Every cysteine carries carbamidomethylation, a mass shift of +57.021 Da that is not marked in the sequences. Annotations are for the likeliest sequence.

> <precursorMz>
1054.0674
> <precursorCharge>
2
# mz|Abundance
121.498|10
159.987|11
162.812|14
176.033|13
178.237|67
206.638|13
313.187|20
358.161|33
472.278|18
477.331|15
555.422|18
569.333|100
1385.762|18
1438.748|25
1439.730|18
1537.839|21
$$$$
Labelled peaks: 313.187 is int(PSK), 358.161 is b3, 472.278 is y4, 569.333 is y5, 1438.748 is y13, 1537.839 is y14
Assignment: EDLVLVLQSDNPSKPPEVK, 90%
Modifications: none | Formula: C93H155N23O32 | Calculated monoisotopic mass: 2106.1208 Da | Precursor error: -0.3 ppm | Source protein: tRNA (cytosine(34)-C(5))-methyltransferase (LOC113494141, A0A7E5VIP3) | Organism: Trichoplusia ni | Measured neutral mass: 2106.120 Da | Residues the ladder does not order: E1-L3, V4-L5, L7-K14, P16-K19

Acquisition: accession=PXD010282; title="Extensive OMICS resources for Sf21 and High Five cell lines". The study covers Spodoptera frugiperda and Trichoplusia ni. Sample details: strain: High Five; material: cells; extract: tryptic peptides, high pH reversed-phase prefractionated; method: MaxQuant Andromeda peak list, HCD FTMS. The enzyme used for digestion was trypsin. The software merged each recognised isotope cluster into one peak at charge 1.